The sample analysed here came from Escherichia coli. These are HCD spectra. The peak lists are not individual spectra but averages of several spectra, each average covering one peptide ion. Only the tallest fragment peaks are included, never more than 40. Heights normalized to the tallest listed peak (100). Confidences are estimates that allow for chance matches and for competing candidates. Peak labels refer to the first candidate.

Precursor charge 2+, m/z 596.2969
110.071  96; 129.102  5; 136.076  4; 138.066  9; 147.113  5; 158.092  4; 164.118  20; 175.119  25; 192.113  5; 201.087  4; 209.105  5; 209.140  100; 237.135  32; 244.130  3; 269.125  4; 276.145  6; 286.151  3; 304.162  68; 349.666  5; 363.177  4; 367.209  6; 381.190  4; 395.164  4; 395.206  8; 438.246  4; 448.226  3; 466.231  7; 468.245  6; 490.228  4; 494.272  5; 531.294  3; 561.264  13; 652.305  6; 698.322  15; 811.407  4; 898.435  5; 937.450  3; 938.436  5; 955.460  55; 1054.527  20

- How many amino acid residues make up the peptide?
  The peptide is 11 residues long.

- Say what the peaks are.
  - y1 +R, 175.119
- y2 +E, 304.162
- y4 +AD, 490.228
- y5 +A, 561.264
- y6 +H, 698.322
- y6++, 349.666
- y7 +L, 811.407
- y8 +S, 898.435
- y9 +G, 955.460
- y10 +V, 1054.527
- b2 +HV, 237.135
- b4 +GS, 381.190
- b5 +L, 494.272
- y1-NH3, 158.092
- y2-H2O, 286.151
- y9-H2O, 937.450
- y9-NH3, 938.436
- b3-H2O, 276.145
- b4-H2O, 363.177
- a2, 209.140
- int(HA), 209.105
- int(VGS), 244.130
- int(HAAD), 395.164
- int(GSLH), 395.206
- immonium H, 110.071

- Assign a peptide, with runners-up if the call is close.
  HVGSLHAADER 99%